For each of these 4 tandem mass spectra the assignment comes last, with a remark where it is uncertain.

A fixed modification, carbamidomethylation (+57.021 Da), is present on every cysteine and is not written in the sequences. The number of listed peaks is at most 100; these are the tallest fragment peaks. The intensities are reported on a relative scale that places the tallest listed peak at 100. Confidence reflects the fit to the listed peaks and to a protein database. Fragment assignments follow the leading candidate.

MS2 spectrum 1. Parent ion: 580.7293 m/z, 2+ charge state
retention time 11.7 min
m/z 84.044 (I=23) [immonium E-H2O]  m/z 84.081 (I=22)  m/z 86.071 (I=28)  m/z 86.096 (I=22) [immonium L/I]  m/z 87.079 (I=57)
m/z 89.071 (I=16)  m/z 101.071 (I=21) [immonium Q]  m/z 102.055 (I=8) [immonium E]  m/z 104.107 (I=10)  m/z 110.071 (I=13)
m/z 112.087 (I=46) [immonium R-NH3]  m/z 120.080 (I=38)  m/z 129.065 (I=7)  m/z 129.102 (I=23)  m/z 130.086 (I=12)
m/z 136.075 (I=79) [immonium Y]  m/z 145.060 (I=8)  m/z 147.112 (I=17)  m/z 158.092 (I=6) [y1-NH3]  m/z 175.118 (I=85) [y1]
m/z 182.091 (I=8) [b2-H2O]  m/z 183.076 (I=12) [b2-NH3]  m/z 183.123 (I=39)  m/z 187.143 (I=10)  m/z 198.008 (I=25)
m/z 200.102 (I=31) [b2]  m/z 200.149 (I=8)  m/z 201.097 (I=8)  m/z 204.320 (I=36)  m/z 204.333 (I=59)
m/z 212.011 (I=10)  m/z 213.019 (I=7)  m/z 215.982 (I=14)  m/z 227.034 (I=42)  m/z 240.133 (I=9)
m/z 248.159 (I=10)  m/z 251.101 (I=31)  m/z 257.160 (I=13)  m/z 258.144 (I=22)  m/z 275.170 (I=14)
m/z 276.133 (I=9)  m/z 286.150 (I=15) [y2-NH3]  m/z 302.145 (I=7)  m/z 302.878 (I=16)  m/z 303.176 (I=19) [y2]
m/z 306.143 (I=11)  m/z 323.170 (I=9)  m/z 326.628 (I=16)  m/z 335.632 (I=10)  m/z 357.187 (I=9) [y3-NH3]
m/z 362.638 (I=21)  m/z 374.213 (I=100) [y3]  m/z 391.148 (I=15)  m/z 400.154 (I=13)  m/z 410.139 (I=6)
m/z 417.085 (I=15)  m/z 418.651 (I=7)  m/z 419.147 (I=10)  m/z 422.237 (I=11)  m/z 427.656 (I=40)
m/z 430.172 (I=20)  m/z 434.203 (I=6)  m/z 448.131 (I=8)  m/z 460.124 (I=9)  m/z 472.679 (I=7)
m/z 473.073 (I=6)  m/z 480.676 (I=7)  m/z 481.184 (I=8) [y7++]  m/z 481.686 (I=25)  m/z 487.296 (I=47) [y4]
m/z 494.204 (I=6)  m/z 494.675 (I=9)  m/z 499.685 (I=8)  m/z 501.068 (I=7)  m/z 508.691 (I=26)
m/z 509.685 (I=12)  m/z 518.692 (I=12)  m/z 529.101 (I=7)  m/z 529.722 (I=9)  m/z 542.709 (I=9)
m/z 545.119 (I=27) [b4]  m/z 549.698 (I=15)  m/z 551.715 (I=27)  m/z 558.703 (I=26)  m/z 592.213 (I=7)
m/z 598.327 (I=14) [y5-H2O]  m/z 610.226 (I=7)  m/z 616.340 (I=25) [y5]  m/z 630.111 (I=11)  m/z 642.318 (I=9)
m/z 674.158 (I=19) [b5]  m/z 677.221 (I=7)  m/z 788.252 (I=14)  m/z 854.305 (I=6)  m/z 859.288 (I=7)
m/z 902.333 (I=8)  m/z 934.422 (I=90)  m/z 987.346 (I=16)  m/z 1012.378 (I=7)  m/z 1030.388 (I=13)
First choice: AQYEEIAQR, carrying an iron(III) ion in place of three protons (+52.911 Da) at an undetermined site (confidence 0.90)

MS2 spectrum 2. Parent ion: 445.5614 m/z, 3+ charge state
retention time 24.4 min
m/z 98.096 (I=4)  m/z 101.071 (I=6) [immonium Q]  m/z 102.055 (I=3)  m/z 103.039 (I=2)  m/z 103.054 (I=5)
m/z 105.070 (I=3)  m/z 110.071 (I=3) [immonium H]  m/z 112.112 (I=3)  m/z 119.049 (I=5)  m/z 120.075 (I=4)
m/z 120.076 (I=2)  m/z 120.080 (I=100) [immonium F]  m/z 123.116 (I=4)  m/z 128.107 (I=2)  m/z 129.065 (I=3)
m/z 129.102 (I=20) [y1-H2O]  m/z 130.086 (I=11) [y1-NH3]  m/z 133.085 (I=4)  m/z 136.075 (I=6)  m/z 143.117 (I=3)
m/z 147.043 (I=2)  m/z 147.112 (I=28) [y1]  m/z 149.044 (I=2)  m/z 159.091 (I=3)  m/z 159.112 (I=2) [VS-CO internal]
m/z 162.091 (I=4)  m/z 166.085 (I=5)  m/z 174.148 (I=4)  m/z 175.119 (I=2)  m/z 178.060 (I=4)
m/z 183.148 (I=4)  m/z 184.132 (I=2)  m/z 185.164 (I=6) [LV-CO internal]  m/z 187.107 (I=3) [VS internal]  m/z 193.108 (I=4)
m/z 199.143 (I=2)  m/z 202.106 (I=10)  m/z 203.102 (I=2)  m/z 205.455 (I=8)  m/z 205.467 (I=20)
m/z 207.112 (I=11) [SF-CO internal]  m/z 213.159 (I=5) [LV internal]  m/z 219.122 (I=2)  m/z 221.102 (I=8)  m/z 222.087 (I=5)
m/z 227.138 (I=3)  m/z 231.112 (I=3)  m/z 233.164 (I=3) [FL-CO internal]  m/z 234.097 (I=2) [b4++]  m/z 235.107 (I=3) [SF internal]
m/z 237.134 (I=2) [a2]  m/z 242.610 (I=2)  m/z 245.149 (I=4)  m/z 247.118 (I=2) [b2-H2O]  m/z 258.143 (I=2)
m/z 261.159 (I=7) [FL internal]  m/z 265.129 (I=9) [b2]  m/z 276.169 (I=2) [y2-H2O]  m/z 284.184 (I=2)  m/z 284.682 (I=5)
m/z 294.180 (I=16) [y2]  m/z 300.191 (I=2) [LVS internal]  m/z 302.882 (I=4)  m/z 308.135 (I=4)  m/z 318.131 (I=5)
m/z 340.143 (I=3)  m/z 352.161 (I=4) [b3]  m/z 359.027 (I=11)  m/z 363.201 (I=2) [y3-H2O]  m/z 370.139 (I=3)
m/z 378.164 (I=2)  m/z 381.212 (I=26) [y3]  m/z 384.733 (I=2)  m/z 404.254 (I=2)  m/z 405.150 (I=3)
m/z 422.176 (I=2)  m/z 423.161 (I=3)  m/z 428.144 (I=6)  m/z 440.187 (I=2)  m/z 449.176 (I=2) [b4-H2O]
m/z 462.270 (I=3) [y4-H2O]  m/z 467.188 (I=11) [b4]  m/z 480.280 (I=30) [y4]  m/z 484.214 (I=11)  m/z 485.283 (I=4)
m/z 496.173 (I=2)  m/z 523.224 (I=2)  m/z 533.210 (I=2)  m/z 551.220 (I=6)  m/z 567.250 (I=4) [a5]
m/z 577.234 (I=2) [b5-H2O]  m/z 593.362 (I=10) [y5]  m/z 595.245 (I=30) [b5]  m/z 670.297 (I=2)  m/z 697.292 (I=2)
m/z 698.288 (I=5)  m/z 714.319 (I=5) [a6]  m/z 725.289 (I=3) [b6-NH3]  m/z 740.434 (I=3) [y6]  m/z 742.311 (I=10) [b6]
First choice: [+26.0157]-THSDQFLVSFK (confidence 0.85)

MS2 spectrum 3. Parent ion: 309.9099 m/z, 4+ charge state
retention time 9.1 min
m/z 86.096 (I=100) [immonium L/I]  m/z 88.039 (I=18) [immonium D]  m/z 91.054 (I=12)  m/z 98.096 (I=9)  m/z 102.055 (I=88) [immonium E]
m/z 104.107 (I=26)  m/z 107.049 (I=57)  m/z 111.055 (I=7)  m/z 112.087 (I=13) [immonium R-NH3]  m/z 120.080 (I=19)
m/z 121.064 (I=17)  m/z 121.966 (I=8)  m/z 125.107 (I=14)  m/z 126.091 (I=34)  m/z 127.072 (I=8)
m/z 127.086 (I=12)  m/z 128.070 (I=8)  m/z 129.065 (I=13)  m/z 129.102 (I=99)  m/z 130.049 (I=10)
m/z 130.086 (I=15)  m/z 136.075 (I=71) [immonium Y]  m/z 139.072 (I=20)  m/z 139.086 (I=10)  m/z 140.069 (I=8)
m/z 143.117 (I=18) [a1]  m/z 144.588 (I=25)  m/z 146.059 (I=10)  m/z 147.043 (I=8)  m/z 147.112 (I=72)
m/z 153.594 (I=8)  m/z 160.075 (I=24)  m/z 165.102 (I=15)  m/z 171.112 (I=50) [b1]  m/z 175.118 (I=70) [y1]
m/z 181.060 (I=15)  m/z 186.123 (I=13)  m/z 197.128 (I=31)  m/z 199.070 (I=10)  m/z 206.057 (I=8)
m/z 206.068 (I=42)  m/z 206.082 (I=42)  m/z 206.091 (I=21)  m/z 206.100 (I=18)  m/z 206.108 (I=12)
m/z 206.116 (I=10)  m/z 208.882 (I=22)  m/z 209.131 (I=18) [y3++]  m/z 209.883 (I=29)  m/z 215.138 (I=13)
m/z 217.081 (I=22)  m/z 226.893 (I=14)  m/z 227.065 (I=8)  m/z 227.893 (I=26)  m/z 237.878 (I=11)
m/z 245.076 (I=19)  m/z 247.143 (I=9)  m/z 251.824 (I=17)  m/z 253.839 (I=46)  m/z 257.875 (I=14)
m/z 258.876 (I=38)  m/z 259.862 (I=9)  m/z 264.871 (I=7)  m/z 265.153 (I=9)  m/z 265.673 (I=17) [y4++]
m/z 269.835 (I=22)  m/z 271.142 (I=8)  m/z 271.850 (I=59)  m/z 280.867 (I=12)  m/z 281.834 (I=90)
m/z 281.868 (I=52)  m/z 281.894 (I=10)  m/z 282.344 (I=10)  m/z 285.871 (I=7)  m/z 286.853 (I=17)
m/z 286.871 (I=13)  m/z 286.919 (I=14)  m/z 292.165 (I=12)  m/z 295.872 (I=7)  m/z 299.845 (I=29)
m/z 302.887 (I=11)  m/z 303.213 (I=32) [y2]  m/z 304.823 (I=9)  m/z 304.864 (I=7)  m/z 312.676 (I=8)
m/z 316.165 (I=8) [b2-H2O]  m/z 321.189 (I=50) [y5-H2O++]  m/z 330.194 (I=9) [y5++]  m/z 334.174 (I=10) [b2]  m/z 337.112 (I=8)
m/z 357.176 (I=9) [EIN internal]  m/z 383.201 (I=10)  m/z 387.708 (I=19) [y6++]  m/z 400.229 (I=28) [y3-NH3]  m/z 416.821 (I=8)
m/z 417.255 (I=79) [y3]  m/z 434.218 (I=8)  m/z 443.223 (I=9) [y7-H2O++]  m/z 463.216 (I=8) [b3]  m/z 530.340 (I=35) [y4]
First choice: [+42.0106]-KYEDEINKR (confidence 0.75)

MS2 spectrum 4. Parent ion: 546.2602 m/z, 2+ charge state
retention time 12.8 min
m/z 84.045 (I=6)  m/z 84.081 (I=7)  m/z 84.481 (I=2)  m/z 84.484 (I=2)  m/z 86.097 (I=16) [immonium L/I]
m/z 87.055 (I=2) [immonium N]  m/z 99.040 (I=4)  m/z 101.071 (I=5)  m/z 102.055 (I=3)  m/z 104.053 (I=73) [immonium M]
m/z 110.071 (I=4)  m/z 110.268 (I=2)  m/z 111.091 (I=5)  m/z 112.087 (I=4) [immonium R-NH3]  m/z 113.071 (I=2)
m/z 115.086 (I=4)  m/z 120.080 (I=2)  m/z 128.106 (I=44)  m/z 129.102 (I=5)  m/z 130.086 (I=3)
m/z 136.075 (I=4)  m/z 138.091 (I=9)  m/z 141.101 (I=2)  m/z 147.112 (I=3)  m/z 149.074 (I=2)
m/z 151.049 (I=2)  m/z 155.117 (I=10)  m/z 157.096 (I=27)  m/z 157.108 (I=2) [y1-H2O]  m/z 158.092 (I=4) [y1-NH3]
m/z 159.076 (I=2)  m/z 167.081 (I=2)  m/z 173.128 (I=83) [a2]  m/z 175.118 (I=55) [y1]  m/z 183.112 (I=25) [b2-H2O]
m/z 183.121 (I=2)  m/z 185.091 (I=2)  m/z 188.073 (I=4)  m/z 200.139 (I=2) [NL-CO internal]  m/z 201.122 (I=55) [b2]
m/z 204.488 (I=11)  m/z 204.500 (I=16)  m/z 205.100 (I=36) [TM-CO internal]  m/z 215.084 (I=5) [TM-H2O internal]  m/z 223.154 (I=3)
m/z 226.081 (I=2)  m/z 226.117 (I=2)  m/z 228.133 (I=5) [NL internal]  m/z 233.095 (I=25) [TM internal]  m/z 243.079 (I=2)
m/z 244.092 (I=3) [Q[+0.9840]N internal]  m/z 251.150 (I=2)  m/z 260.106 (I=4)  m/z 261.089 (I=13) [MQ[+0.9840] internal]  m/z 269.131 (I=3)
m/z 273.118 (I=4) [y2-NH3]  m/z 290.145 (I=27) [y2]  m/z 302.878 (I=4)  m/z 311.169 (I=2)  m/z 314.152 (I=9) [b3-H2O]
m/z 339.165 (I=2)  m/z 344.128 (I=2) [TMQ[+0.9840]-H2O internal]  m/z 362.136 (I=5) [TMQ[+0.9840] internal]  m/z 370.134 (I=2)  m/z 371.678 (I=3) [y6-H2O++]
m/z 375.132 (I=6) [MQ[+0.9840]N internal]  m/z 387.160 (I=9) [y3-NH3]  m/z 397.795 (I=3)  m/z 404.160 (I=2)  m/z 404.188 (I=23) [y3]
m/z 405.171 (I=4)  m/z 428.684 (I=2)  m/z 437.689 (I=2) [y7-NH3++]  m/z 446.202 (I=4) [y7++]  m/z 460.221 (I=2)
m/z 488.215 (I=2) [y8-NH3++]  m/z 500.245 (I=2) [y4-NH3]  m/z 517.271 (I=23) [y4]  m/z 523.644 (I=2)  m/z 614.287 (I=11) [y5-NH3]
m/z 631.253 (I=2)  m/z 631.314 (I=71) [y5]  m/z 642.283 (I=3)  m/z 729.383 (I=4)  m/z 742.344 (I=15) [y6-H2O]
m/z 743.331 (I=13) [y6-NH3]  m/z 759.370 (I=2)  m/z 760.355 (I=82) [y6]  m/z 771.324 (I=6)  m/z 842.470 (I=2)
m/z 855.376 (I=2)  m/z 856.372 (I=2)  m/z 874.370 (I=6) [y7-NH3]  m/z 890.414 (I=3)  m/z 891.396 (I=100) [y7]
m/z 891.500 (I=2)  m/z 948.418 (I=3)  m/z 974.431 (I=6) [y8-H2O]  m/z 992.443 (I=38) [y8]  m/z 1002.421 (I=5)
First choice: VTMQ[+0.9840]NLNDR (confidence 0.98)

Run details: The biological material was derived from Mus musculus. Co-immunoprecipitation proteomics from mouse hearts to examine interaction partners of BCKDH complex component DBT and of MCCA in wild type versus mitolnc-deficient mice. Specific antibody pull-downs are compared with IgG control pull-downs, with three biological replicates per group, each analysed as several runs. Proteins were subjected to digestion with trypsin. MS instrument: Q Exactive | fragmentation: HCD.